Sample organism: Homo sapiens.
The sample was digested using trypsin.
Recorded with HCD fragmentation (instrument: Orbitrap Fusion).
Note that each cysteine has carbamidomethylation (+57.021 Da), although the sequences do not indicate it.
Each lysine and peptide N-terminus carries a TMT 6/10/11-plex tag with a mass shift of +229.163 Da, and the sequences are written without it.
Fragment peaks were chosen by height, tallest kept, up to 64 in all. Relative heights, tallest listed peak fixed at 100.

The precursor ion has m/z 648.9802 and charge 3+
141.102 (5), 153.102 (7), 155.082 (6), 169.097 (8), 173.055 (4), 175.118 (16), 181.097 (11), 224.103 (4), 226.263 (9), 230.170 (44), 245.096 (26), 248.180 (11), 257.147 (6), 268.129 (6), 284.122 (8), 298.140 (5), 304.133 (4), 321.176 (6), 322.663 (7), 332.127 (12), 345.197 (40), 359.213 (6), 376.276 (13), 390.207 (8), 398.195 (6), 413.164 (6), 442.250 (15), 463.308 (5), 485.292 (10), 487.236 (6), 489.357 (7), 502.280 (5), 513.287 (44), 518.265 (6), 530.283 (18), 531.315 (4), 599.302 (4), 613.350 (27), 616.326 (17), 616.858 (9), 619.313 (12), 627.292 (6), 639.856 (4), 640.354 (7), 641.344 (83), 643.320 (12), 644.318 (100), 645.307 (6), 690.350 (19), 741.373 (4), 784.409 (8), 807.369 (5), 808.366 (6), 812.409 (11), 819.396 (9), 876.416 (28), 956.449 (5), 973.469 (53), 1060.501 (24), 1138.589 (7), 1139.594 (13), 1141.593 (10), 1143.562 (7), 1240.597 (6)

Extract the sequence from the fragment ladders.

The precursor ion at m/z 648.9802 carries charge 3+, so its neutral mass is 1943.919 Da.

Start at 19.018 (water plus a proton) and follow the y series from the C-terminus:
y1 175.118: +156.100 = R
y? 390.207: +215.089 = a gap that could be N + T, or Q + S
y? 518.265: +128.058 = Q
y? 619.313: +101.048 = T
y? 690.350: +71.037 = A
y? 819.396: +129.046 = E
y? 876.416: +57.020 = G
y? 973.469: +97.053 = P
y? 1060.501: +87.032 = S
MH+ exceeds the last y ion by 884.43, corresponding to residues not identified by this step

The b ladder begins at 1.007 (a proton) and is read from the N-terminus:
b1 345.197: +344.190 = D with the terminal +229.16
b2 442.250: +97.053 = P
b3 513.287: +71.037 = A
b4 641.344: +128.057 = Q

From b 641.344, y 1060.501 and the neutral mass: 244.09 = a gap that could be D + E, or M(+15.99) + P

Result: DPAQ[gap 244.09]SPGEATQ[gap 215.089]R, incomplete where a mass is shown.

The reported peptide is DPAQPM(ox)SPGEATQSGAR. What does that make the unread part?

Gap 244.09 -> PM(ox) (244.088)
Gap 215.089 -> SGA (215.091)
Its calculated mass is 1943.921 Da, and the precursor gives 1943.919.

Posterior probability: 0.90
Competing matches: DPAQP(ox)MSPGEATQSGAR, probability 0.05
What each peak is (top candidate):
175.118 → y1
390.207 → y4
518.265 → y5
619.313 → y6
690.350 → y7
819.396 → y8
876.416 → y9
973.469 → y10
487.236 → y10(2+)
1060.501 → y11
345.197 → b1
442.250 → b2
513.287 → b3
641.344 → b4
956.449 → y10-NH3
1240.597 → y13-CH4SO
485.292 → a3
613.350 → a4
141.102 → internal PA-CO
155.082 → internal PG
169.097 → internal PA
245.096 → internal PM(ox)
284.122 → internal PGE
332.127 → internal PM(ox)S
230.170 → whole tag